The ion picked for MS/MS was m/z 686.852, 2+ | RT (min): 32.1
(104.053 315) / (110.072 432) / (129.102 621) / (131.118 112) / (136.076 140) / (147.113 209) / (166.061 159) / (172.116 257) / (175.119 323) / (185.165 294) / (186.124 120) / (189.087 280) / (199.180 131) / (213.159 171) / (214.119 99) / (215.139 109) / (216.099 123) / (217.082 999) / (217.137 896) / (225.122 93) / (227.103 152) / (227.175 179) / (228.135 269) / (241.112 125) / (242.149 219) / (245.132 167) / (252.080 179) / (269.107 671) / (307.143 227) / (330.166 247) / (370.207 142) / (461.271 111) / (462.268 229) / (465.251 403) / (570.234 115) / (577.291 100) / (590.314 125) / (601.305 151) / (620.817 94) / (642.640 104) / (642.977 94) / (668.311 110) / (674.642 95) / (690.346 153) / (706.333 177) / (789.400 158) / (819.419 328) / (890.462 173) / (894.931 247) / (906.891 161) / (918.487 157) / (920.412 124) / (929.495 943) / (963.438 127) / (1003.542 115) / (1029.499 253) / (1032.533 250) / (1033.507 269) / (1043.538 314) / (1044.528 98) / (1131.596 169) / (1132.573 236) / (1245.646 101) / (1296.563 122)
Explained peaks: y1-H2O 129.10, y1 147.11, a2 189.09, b2 217.08, b3 330.17, y4 461.27, y8(2+) 465.25, y5 590.31, y8 929.50, y9 1043.54
Top candidate: SEINPEIESLNK (99%)
Modifications: none
Calculated monoisotopic mass: 1371.6882 Da
Cleavages seen: 6 of 11
Protein: GrpE protein homolog (PSYICH_LOCUS11710, A0A9P0D754)
Measured neutral mass: 1371.689 Da
Stretches of unproven order: S1-E2, P5-I7, S9-N11

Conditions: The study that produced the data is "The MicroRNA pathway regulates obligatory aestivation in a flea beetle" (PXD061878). Taxon: Psylliodes chrysocephalus. Conditions of this sample: material: whole body, adult females (pool of 4). The protease used was trypsin. The peptide ions were fragmented by HCD; the mass spectrometer was Q Exactive.